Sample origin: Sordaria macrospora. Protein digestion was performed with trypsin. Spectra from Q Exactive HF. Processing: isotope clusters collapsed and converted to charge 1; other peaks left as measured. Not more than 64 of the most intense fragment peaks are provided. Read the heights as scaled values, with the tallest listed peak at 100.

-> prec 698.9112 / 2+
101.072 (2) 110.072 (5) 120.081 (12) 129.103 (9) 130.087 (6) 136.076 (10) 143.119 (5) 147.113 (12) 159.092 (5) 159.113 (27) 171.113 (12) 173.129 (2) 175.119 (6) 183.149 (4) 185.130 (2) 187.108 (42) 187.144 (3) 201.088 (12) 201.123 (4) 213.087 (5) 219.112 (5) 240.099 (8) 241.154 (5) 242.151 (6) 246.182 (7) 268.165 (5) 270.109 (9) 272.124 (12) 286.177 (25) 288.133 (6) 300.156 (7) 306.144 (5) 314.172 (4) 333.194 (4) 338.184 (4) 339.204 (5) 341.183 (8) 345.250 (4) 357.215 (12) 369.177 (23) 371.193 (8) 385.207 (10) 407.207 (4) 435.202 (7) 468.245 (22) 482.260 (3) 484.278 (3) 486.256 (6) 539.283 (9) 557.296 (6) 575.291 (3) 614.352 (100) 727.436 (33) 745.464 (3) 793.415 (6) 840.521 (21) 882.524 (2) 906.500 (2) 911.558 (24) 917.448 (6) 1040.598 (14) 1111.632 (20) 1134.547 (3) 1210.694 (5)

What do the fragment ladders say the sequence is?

The uncharged mass of the precursor at m/z 698.9112 (2+) is 1395.808 Da.

y ions read from the C-terminal end; the starting point is water plus a proton (19.018):
y1 147.113: +128.095 = K
y2 246.182: +99.069 = V
y3 345.250: +99.068 = V
y ion 614.352: +269.102 = residues left unassigned
y ion 727.436: +113.084 = L/I
y ion 840.521: +113.085 = L/I
y ion 911.558: +71.037 = A
y ion 1040.598: +129.040 = E
y ion 1111.632: +71.034 = A
Last y ion to whole peptide (MH+): 285.18 = residues left unassigned

b ladder, starting at 1.007 for a proton, read from the N-terminus:
b2 187.108: +186.101 = maybe S + V; order not shown
b3 286.177: +99.069 = V
b4 357.215: +71.038 = A
b5 486.256: +129.041 = E
b6 557.296: +71.040 = A

So far the sequence reads [186.101]VAEALL[269.102]VVK, with masses in place of the unread parts. L is written for L/I.

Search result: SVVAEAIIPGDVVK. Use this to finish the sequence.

SV weighs 186.100, for the gap of 186.101.
PGD weighs 269.101, for the gap of 269.102.
The peptide's calculated mass is 1395.797 Da.

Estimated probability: 0.90
Peak assignments: 129.103: y1-H2O, 130.087: y1-NH3, 143.119: internal-VA-CO, 147.113: y1, 159.113: a2, 171.113: internal-VA, 185.130: internal-AI, 187.108: b2, 201.088: internal-AE, 246.182: y2, 268.165: b3-H2O, 270.109: internal-PGD, 272.124: internal-AEA, 286.177: b3, 300.156: internal-VAE, 314.172: internal-EAI, 339.204: b4-H2O, 345.250: y3, 357.215: b4, 369.177: internal-PGDV, 371.193: internal-VAEA, 385.207: internal-AEAI, 468.245: b5-H2O, 486.256: b5, 539.283: b6-H2O, 557.296: b6, 614.352: y6, 727.436: y7, 840.521: y8, 911.558: y9, 1040.598: y10, 1111.632: y11